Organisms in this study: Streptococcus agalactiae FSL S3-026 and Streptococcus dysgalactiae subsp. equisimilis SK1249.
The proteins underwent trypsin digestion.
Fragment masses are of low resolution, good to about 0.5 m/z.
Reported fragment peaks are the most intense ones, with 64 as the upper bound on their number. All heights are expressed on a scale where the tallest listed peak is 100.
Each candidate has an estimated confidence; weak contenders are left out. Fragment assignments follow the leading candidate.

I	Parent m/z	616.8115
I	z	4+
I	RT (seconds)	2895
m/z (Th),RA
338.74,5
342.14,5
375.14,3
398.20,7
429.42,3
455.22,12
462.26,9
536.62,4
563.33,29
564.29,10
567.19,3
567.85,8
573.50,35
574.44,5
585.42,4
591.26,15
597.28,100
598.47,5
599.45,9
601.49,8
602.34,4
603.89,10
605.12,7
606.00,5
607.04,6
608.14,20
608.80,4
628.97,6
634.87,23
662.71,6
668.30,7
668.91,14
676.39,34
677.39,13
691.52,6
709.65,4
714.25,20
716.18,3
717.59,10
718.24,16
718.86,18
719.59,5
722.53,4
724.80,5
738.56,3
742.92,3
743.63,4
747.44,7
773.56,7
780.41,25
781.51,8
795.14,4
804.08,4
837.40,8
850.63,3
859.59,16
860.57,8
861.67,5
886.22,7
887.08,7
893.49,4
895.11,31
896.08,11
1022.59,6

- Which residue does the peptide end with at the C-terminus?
  K, lysine.

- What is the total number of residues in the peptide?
  22 amino acid residues.

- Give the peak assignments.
  y(3) (375.14); y(4) (462.26); y(5) (563.33); y(6) (676.39); y(7) (747.44); y(13)^2 (722.53); y(14)^2 (804.08); b(15)^2 (859.59); b(15)^3 (573.50); b(16)^2 (895.11); b(16)^3 (597.28); b(17)^3 (634.87); y(5)+i (564.29); y(6)+i (677.39)

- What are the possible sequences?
  KDNVQGTDYEKPVNEAITSVEK
Probability correct: 99%
Other candidates: -

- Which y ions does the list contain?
  y3, y4, y5, y6, y7, y13 and y14.